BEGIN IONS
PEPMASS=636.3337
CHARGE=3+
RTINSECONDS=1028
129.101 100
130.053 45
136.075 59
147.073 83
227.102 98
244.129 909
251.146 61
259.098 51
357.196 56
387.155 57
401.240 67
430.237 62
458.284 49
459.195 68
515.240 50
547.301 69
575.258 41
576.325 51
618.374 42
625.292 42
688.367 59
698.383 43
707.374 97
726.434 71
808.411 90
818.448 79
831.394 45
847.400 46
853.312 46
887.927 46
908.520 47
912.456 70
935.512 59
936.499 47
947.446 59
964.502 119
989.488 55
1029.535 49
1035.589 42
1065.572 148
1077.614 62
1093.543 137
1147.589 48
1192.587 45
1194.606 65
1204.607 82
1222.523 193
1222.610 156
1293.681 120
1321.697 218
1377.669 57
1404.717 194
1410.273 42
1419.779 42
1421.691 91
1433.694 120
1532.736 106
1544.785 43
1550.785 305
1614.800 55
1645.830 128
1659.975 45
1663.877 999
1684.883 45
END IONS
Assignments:
147.073 y1
244.129 y2
576.325 b4
707.374 b5
808.411 b6
964.502 b8
1093.543 b9
1222.610 b10
1321.697 b11
1550.785 b13
1663.877 b14
130.053 y1-NH3
227.102 y2-NH3
847.400 b7-H2O
947.446 b8-NH3
1204.607 b10-H2O
1404.717 b12-H2O
1532.736 b13-H2O
1645.830 b14-H2O
936.499 a8
1194.606 a10
136.075 Y immonium
Shortlist:
  RKYQMTGVEEVTQIPQ (99%)
Chemical formula: C82H135N23O27S
Theoretical neutral mass: 1905.9618 Da
Error: +9.1 ppm
Backbone bonds with an ion: 10 of 15
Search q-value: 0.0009
Source protein: Disintegrin and metalloproteinase domain-containing protein 10 (ADAM10, O14672)
Protein positions: 183-198
Residues the ladder does not order: R1-Q4, G7-V8, T12-Q13

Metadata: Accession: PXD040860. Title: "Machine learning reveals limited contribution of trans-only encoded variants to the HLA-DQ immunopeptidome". The sample derives from Homo sapiens. Sample details: run type: fraction series; strain: IHW09063; material: HLA-homozygous B lymphoblastoid cells; medium: RPMI with 15% fetal bovine serum and sodium pyruvate; extract: HLA-DQ-bound peptides (SPVL3 antibody affinity eluate); fraction: RP-HPLC fraction 20. A protease was not used on the sample before the peptides were measured. Instrument | TripleTOF 5600.